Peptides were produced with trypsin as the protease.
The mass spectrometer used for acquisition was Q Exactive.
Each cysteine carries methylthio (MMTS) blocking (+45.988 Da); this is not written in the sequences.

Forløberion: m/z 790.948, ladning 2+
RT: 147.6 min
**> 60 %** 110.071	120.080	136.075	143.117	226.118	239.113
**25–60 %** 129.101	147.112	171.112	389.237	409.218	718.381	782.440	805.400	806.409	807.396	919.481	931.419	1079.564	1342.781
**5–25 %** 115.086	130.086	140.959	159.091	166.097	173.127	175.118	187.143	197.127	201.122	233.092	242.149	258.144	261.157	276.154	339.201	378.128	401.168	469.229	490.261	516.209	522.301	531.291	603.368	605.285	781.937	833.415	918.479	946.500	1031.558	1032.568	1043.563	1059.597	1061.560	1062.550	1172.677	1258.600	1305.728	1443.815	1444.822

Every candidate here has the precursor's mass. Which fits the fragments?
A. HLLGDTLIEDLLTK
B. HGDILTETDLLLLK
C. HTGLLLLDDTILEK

C. b and y ions matched in the spectrum: 2 for A, 2 for B and 15 for C.

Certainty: confident
Assignments: 147.112 y1 | 276.154 y2 | 389.237 y3 | 603.368 y5 | 718.381 y6 | 833.415 y7 | 946.500 y8 | 1059.597 y9 | 1172.677 y10 | 1342.781 y12 | 1443.815 y13 | 239.113 b2 | 409.218 b4 | 522.301 b5 | 1079.564 b10 | 1305.728 b12 | 129.101 y1-H2O | 130.086 y1-NH3 | 258.144 y2-H2O | 1061.560 b10-H2O | 531.291 b10-H2O++ | 781.937 p-H2O++ | 782.440 p-NH3++ | 110.071 H immonium | 1444.822 y13 iso1